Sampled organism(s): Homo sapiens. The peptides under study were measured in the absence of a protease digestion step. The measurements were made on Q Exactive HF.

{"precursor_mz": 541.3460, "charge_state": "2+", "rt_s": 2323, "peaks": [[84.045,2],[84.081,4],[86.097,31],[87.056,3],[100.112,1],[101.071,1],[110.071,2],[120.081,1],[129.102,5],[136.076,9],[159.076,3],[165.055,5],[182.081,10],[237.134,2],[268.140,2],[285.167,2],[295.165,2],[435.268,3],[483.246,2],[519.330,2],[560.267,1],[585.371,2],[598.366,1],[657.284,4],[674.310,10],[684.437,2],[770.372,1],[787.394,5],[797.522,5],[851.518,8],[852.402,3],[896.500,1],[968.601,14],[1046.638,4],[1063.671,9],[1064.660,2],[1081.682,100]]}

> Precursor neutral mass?
Neutral mass = 2 × (m/z − 1.00728) = 1080.677 Da.

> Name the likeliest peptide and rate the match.
QRLVTPRVL (almost certain, 99%)

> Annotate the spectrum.
ion	m/z
imm(Q-NH3)	84.05
imm(L/I)	86.10
a1	101.07
b2-NH3	268.14
b2	285.17
y5	585.37
b5	598.37
y6	684.44
y7	797.52
b7	851.52
p	1081.68

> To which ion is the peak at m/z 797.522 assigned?
m/z 797.522 corresponds to y7, i.e. the last 7 residues (LVTPRVL), charge 1+.

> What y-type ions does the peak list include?
y5, y6 and y7.

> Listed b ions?
b2, b5 and b7.